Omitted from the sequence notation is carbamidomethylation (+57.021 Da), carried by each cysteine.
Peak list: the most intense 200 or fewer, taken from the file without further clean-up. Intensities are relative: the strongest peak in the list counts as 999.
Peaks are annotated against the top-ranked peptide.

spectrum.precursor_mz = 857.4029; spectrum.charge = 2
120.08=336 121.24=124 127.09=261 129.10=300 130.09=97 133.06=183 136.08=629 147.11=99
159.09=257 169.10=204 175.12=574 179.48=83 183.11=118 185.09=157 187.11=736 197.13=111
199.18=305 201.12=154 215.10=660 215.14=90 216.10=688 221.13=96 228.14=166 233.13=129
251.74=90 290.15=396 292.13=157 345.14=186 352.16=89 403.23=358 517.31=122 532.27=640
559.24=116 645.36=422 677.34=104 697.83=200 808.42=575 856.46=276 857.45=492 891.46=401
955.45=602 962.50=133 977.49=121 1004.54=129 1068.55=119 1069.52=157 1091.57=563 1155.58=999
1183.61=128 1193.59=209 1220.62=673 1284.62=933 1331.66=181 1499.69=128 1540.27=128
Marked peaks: 175.12 [y1 +R]; 290.15 [y2 +D]; 403.23 [y3 +I]; 532.27 [y4 +E]; 645.36 [y5 +L]; 808.42 [y6 +Y]; 955.45 [y7 +M[+15.9949]]; 1068.55 [y8 +L]; 1155.58 [y9 +S]; 1284.62 [y10 +E]; 1499.69 [y12 +SQ]; 215.10 [b2 +DV]; 559.24 [b5 +SQE]; 891.46 [y7-CH4SO]; 1004.54 [y8-CH4SO]; 1091.57 [y9-CH4SO]; 1220.62 [y10-CH4SO]; 697.83 [y11-H2O(2+)]; 187.11 [a2]; 183.11 [int. SL-H2O]; 201.12 [int. SL]; 216.10 [int. SQ]; 345.14 [int. SQE]; 136.08 [Imm-Y]
Interpretation: DVSQESLM[+15.9949]YLEIDR [very strong]
Formula: C72H116N18O28S; Precursor mass error: -0.9 ppm; Bonds covered: 11 of 13; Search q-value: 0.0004; From protein: NAD-specific glutamate dehydrogenase (gdhB, Q9HZE0); Position in protein: 151-164

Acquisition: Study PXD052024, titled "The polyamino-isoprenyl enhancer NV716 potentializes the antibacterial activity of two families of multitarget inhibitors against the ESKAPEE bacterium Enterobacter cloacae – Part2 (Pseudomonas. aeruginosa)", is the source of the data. The sample originates from Pseudomonas aeruginosa BWHPSA046. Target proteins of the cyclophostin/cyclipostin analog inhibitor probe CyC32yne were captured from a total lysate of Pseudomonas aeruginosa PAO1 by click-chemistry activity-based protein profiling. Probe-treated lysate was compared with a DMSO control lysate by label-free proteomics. Sample conditions: strain: PAO1; material: total cell lysate; extract: streptavidin enrichment of desthiobiotin-clicked proteins. The protease here was trypsin. Source instrument: Q Exactive Plus. Note that fragments of known charge are reported as if singly charged.